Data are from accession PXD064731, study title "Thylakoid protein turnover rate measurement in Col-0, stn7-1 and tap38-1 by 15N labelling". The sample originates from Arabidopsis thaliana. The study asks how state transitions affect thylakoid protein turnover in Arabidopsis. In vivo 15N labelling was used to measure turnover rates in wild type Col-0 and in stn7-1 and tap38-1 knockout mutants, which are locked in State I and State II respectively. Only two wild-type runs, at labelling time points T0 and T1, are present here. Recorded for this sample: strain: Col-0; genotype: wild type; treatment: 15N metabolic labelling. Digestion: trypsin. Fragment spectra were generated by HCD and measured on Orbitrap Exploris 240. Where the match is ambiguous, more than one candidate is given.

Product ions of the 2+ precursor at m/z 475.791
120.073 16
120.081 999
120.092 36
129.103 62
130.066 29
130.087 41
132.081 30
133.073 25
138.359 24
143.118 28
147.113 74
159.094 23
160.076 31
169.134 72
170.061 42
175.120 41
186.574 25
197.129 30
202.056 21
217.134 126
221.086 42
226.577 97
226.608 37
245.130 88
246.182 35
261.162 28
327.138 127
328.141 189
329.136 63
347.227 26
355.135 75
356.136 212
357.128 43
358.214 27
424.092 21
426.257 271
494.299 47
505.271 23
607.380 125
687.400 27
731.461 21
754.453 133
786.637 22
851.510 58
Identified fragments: immonium F 120.081 | y(1)-H2O 129.103 | y(1)-NH3 130.087 | y(1) 147.113 | a(2) 169.134 | b(2) 197.129 | internal PF-CO 217.134 | internal PF 245.130 | y(2) 246.182 | internal FL 261.162 | y(3) 347.227 | internal PFL 358.214 | y(7)++ 426.257 | y(4) 494.299 | y(5) 607.380 | y(6) 754.453 | y(7) 851.510
Assignment: VPFLFTVK
Confidence: confident
Modifications: none
Elemental formula: C49H75N9O10
Intensity explained: 62%
Precursor neutral mass: 949.567 Da
Order not fixed by the main ion series: none